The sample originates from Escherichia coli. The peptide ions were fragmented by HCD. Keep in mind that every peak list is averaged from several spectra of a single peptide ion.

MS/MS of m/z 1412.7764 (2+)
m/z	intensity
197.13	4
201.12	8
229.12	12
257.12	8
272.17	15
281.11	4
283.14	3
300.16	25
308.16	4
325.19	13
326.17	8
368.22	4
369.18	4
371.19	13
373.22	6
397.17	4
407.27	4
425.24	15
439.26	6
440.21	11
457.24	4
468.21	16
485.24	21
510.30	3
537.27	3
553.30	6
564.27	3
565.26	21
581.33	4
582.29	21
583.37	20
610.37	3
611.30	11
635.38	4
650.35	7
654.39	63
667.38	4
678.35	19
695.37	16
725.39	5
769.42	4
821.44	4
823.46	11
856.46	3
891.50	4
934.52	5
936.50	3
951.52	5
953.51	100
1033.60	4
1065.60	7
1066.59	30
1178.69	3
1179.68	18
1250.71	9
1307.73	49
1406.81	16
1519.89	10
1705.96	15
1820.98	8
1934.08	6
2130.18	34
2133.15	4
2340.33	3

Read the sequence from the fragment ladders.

The precursor, m/z 1412.7764 with charge state 2+, has neutral mass 2823.538 Da.

y-ion series, C-terminus onward, starting at 19.018 (water plus a proton):
y2 272.17: +253.15 = a gap (could be P + R, in either order)
y3 373.22: +101.05 = T
y? 654.39: +281.17 = an open gap
y? 769.42: +115.03 = D
y? 856.46: +87.04 = S
y? 953.51: +97.05 = P
y? 1066.59: +113.08 = L/I
y? 1179.68: +113.09 = L/I
y? 1250.71: +71.03 = A
y? 1307.73: +57.02 = G
y? 1406.81: +99.08 = V
y? 1519.89: +113.08 = L/I
y? 1705.96: +186.07 = a gap (could be W, or A + D, or E + G, in either order)
y? 1820.98: +115.02 = D
y? 1934.08: +113.10 = L/I
y? 2130.18: +196.10 = an open gap
y? 2340.33: +210.15 = a gap (could be L/I + P, in either order)
Step from the final y ion to the whole peptide (MH+): 484.22 = an open gap

Start at 1.007 (a proton) and follow the b series from the N-terminus:
b2 229.12: +228.11 = a gap (could be D + L/I, or E + V, or M + P, in either order)
b3 300.16: +71.04 = A
b4 371.19: +71.03 = A
b5 485.24: +114.05 = N
b6 582.29: +97.05 = P
b7 695.37: +113.08 = L/I
b9 891.50: +196.13 = a gap (could be P + V, in either order)

These singly charged ions give only part of the sequence: <228.11>AANPL<196.13>LD<186.07>LVGALLPSD<281.17>T<253.15>. I and L are not distinguished.

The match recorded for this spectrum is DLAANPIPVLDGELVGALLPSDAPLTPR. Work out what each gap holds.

Gap 228.11 -> DL (228.111)
Gap 196.13 -> PV (196.121)
Gap 186.07 -> GE (186.064)
Gap 281.17 -> APL (281.174)
Gap 253.15 -> PR (253.154)
The whole peptide comes to 2823.538 Da, against 2823.538 measured.

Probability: 0.99
Fragment matches:
272.17 y2
373.22 y3
654.39 y6
769.42 y7
856.46 y8
953.51 y9
1066.59 y10
1179.68 y11
1250.71 y12
1307.73 y13
1406.81 y14
1519.89 y15
1705.96 y17
1820.98 y18
1934.08 y19
2130.18 y21
1065.60 y21 2+
2340.33 y23
229.12 b2
300.16 b3
371.19 b4
485.24 b5
582.29 b6
695.37 b7
891.50 b9
468.21 b5-NH3
565.26 b6-NH3
678.35 b7-NH3
201.12 a2
457.24 a5
667.38 a7
197.13 int PV
257.12 int AAN
283.14 int ANP
325.19 int NPI
407.27 int PIPV
425.24 int PVLD
611.30 int PVLDGE
635.38 int PIPVLD